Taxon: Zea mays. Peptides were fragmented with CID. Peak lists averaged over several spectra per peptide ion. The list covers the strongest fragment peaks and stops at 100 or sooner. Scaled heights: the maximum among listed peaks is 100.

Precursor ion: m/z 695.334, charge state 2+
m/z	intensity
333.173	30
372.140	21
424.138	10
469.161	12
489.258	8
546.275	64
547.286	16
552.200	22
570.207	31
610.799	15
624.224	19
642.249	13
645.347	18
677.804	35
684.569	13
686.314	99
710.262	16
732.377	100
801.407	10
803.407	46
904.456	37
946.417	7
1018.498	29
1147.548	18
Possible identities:
- QNENTASVGGVEGK, secure
Mods: none
Monoisotopic mass: 1388.6532 Da
Intensity explained: 77%
Bond coverage: 9 of 13
Order not fixed by the main ion series: Q1-N2, G10-V11, E12-K14
Ion assignments: 333.17 (y3), 372.14 (b3), 469.16 (b4-17), 489.26 (y5), 546.28 (y6), 547.29 (y6 M+1), 570.21 (b5-17), 645.35 (y7), 686.31 (precursor-18^2), 732.38 (y8), 803.41 (y9), 904.46 (y10), 1018.50 (y11), 1147.55 (y12)